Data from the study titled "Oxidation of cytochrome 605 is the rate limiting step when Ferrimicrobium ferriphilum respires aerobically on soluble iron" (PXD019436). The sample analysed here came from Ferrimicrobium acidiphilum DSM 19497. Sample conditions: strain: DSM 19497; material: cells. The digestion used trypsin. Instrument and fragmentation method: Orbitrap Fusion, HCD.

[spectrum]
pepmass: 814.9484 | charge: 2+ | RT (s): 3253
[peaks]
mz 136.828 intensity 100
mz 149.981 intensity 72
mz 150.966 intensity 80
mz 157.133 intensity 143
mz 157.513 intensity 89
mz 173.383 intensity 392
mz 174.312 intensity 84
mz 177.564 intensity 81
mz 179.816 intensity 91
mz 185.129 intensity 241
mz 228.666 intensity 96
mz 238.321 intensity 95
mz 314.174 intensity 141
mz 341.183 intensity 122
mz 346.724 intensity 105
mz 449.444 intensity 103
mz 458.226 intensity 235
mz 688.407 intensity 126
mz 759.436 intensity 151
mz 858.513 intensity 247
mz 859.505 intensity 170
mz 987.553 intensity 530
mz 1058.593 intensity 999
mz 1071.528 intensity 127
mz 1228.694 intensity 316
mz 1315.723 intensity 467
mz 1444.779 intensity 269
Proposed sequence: IAESGLAEVAELLWK - confident, 99%
Formula: C75H121N17O23 | Matched intensity: 68% | Bond coverage: 9 of 14 | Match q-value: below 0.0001
Peak annotations: 688.407 [y5] | 759.436 [y6] | 858.513 [y7] | 987.553 [y8] | 1058.593 [y9] | 1228.694 [y11] | 1315.723 [y12] | 1444.779 [y13] | 185.129 [b2] | 314.174 [b3] | 458.226 [b5] | 157.133 [a2]